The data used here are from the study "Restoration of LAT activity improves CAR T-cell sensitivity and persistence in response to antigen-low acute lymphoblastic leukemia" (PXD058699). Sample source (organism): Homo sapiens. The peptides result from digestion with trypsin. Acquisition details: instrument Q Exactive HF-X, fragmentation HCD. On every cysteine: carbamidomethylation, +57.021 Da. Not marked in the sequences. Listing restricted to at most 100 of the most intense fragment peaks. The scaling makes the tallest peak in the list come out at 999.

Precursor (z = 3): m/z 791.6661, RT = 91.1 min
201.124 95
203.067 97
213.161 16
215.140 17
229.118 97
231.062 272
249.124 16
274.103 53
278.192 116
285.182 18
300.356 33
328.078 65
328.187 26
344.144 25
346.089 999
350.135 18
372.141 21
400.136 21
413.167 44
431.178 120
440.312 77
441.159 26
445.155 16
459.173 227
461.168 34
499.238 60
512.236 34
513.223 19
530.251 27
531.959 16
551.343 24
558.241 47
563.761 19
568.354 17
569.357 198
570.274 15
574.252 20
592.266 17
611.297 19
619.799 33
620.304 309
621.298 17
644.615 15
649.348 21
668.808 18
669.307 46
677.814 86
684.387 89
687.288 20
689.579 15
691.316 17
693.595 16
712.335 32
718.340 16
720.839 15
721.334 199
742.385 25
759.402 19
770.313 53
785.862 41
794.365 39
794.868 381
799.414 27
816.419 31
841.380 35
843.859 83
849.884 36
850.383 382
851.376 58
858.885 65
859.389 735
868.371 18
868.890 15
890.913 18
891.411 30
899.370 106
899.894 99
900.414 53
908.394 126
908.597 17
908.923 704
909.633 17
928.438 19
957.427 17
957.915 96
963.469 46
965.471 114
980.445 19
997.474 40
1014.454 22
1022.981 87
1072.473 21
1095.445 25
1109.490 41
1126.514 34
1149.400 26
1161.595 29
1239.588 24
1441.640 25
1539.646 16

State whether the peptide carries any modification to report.
Affirmative: phosphorylation on S12, a heavy SILAC label on R17 and a heavy SILAC label on R19.

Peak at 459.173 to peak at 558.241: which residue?
The spacing of 99.068 matches valine (V), whose residue mass is 99.068.

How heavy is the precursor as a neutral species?
(m/z − 1.00728) × 3 = 2371.976 Da.

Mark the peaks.
278.19 = y2; 440.31 = y3; 569.36 = y4; 285.18 = y4++; 684.39 = y5; 799.41 = y6; 928.44 = y7; 1095.45 = y8; 1539.65 = y12; 770.31 = y12++; 843.86 = y13++; 908.39 = y14++; 957.92 = y15++; 1014.45 = y16++; 231.06 = b2; 346.09 = b3; 459.17 = b4; 558.24 = b5; 687.29 = b6; 551.34 = y4-H2O; 997.47 = y8-H3PO4; 499.24 = y8-H3PO4++; 1126.51 = y9-H3PO4; 563.76 = y9-H3PO4++; 1239.59 = y10-H3PO4; 620.30 = y10-H3PO4++; 677.81 = y11-H3PO4++; 1441.64 = y12-H3PO4; 721.33 = y12-H3PO4++; 794.87 = y13-H3PO4++; 859.39 = y14-H3PO4++; 899.37 = y14-H2O++; 908.92 = y15-H3PO4++; 965.47 = y16-H3PO4++; 1022.98 = y17-H3PO4++; 328.08 = b3-H2O; 441.16 = b4-H2O; 203.07 = a2; 431.18 = a4; 201.12 = int DL-CO; 213.16 = int LV; 229.12 = int DL; 328.19 = int DLV; 344.14 = int DDL; 350.14 = int FSD

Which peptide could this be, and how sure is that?
DDDLVEFSDLES[Phospho]EDDER[Label:13C(6)]PR[Label:13C(6)]
Reliability: secure
Alternatives: none

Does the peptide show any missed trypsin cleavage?
No missed sites.